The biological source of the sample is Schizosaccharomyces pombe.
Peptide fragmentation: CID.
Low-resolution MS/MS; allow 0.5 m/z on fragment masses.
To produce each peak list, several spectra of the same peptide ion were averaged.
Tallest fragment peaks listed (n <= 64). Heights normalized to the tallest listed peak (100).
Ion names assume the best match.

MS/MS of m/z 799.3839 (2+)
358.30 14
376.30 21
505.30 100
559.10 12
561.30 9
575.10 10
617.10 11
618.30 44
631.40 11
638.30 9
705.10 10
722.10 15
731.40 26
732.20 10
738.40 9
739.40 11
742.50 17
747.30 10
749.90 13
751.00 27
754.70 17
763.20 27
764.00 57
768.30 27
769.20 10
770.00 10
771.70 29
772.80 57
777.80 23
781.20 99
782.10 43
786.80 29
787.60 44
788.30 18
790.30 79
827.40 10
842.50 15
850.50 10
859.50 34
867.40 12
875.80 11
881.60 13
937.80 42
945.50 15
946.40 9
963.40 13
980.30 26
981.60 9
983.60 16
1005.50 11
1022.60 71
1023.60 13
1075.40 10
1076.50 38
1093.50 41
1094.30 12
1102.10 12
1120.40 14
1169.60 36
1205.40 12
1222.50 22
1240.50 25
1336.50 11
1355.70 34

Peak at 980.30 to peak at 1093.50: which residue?
The observed gap, 113.20, agrees with the residue mass of leucine or isoleucine (L/I), 113.08.

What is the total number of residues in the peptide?
It contains 13 residues.

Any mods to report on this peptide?
No, nothing to report.

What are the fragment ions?
y3	376.30
y4	505.30
y5	618.30
y6	731.40
y7	859.50
y8	1022.60
y9	1169.60
y10	1240.50
y11	1355.70
y12++	742.50
b6	739.40
b7	867.40
b8	980.30
b9	1093.50
b10	1222.50
b11	1336.50
y8-NH3	1005.50
b8-NH3	963.40
b9-NH3	1076.50
precursor-H2O++	790.30
y8 isotope	1023.60
b9 isotope	1094.30

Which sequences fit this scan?
NQDAFYQLLENSR
ID confidence: high

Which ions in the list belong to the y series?
y3, y4, y5, y6, y7, y8, y9, y10, y11 and y12.

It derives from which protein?
Conserved oligomeric Golgi complex subunit 8 (cog8, Q96WW5), residues 61 to 73.